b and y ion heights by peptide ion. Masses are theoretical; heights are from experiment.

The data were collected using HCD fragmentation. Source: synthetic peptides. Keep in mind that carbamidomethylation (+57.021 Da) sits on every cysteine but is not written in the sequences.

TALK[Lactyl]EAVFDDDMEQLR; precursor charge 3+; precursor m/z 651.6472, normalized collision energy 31
173.092[26] b2, 175.119[100] y1, 288.203[13] y2, 338.676[4] y5 2+, 343.690[2] b6 2+, 393.224[4] b7 2+
416.262[22] y3, 466.758[1] b8 2+, 545.304[70] y4, 676.345[50] y5, 686.372[38] b6, 704.819[1] b12 2+
785.440[18] b7, 791.372[37] y6, 906.399[56] y7, 932.509[3] b8, 1021.425[38] y8, 1047.536[2] b9
1162.563[3] b10, 1168.494[29] y9, 1267.562[3] y10, 1277.590[1] b11

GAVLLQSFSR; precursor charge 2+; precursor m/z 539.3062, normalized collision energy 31
129.066[1] b2, 175.119[100] y1, 228.134[45] b3, 262.151[7] y2, 341.218[11] b4, 409.219[5] y3
454.302[1] b5, 475.277[5] y8 2+, 496.251[19] y4, 582.361[1] b6, 624.310[26] y5, 737.394[26] y6
850.478[22] y7, 949.547[2] y8

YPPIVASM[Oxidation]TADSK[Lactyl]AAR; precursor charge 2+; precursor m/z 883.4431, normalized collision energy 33
175.119[45] y1, 246.156[6] y2, 261.123[52] b2, 358.176[33] b3, 471.260[22] b4, 570.329[10] b5
604.341[53] y5, 641.366[10] b6, 719.368[16] y6, 753.385[7] y14 2+, 790.405[15] y7, 801.911[100] y15 2+
891.453[25] y8, 1038.488[13] y9, 1125.521[35] y10, 1196.558[60] y11, 1295.626[38] y12, 1408.710[8] y13
1505.763[85] y14

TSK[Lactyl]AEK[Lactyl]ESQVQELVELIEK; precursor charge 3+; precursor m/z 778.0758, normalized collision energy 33
147.113[56] y1, 276.155[46] y2, 389.203[31] b3, 389.239[42] y3, 395.203[23] b6 2+, 502.324[53] y4
503.240[22] b8 2+, 589.283[30] b5, 616.804[22] b10 2+, 631.366[53] y5, 730.435[65] y6, 789.399[48] b6
843.519[92] y7, 918.441[29] b7, 972.561[100] y8, 1100.620[94] y9, 1199.688[33] y10

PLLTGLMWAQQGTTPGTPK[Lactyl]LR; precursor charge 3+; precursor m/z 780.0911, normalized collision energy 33
175.119[61] y1, 211.144[26] b2, 420.751[13] y7 2+, 585.372[21] y4, 595.381[17] b6, 840.494[100] y7
1042.589[51] y9, 1099.611[19] y10

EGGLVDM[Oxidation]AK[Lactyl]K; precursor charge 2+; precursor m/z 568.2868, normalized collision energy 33
147.113[100] y1, 187.071[55] b2, 244.093[6] b3, 347.229[6] y2, 357.177[14] b4, 456.245[12] b5
571.272[14] b6

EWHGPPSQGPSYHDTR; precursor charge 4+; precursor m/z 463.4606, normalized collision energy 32
175.119[19] y1, 227.098[2] b3 2+, 231.110[5] y5 3+, 264.630[14] y4 2+, 276.167[100] y2, 292.472[3] y7 3+
304.135[9] b5 2+, 311.479[4] y8 3+, 316.129[2] b2, 346.162[10] y5 2+, 354.165[2] y9 3+, 389.678[8] y6 2+
391.194[22] y3, 438.204[19] y7 2+, 453.188[3] b3, 466.715[29] y8 2+, 488.717[1] b9 2+, 510.210[12] b4
528.253[29] y4, 530.744[4] y9 2+, 537.244[1] b10 2+, 574.260[14] y10 2+, 607.262[5] b5, 671.313[6] y12 2+
691.316[19] y5, 778.348[15] y6, 788.334[5] b14 2+, 875.401[4] y7, 932.422[6] y8, 1147.513[1] y10

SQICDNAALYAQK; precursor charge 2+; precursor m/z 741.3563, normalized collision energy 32
147.113[14] y1, 216.098[100] b2, 275.171[7] y2, 329.182[13] b3, 346.208[13] y3, 489.213[1] b4
509.272[20] y4, 622.356[6] y5, 693.393[4] y6, 764.430[3] y7, 878.473[1] y8, 993.500[5] y9
1136.504[1] b10, 1153.531[2] y10

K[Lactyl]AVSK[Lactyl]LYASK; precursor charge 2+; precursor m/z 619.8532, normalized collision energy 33
147.113[100] y1, 234.145[25] y2, 272.160[46] b2, 291.168[18] y5 2+, 305.182[20] y3, 371.229[41] b3
468.245[31] y4, 546.800[13] b9 2+, 581.329[79] y5, 781.445[17] y6, 868.477[58] y7, 967.546[64] y8
1038.583[32] y9